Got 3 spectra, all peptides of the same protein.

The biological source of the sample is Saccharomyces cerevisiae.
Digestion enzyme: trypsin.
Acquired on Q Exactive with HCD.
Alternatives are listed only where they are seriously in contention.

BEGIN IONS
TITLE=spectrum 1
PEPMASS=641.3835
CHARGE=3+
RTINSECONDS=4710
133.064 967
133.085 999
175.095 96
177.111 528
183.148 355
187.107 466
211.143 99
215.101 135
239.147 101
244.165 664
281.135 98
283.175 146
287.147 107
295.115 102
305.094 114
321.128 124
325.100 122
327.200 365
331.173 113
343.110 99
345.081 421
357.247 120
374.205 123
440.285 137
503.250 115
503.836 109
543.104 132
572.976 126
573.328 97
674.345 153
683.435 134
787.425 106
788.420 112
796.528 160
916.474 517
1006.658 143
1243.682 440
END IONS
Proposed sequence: DVAKPYIEPLLNVLLPK, 0.99
Ion assignments: 244.17 is y2, 916.47 is b8, 187.11 is a2, 327.20 is internal-LNV, 796.53 is y7, 674.35 is b6, 1006.66 is y9, 440.29 is internal-LLNV, 215.10 is b2, 683.44 is y6, 374.21 is internal-PYI, 357.25 is y3, 503.25 is internal-PYIE, 503.84 is y9++, 787.43 is b7

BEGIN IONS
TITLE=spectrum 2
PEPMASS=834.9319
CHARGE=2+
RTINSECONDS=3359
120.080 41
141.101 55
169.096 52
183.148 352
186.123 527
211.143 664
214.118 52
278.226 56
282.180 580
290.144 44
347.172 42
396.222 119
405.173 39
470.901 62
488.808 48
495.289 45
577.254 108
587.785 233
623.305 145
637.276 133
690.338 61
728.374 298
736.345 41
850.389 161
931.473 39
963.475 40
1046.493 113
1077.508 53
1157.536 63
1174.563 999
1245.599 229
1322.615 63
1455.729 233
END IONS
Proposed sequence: NVPLAPNLNVNMNMK, 0.99
Ion assignments: 1174.56 is y10, 211.14 is internal-PL, 282.18 is internal-PLA, 186.12 is a2, 183.15 is internal-PL-CO, 728.37 is y13++, 587.79 is y10++, 1455.73 is y13, 1245.60 is y11, 850.39 is y7, 623.31 is y11++, 637.28 is y5, 396.22 is internal-LAPN, 1157.54 is y10-NH3, 141.10 is internal-AP-CO, 1077.51 is y9, 214.12 is b2, 169.10 is internal-AP, 495.29 is b5, 736.35 is y6, 963.48 is y8

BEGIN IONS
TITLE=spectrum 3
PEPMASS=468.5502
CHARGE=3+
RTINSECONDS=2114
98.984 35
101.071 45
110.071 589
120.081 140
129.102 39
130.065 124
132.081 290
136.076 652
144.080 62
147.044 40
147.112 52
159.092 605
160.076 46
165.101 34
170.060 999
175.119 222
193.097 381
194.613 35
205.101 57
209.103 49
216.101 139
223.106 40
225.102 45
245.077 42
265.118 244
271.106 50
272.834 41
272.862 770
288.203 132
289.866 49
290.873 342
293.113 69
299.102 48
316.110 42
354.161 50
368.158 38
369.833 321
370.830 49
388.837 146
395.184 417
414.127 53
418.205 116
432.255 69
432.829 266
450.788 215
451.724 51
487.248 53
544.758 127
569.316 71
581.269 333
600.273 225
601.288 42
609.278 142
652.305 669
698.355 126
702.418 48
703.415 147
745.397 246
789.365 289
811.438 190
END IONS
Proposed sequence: WEDALHAYNER, 0.99
Ion assignments: 652.31 is y5, 136.08 is imm. Y, 159.09 is imm. W, 110.07 is imm. H, 395.18 is y6++, 581.27 is y4, 789.37 is y6, 600.27 is y10-H2O++, 175.12 is y1, 609.28 is y10++, 544.76 is y9++, 418.21 is y3, 487.25 is y8++, 451.72 is y7++, 209.10 is internal-HA, 245.08 is internal-ED

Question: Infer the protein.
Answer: Serine/threonine-protein kinase TOR1 (TOR1, P35169).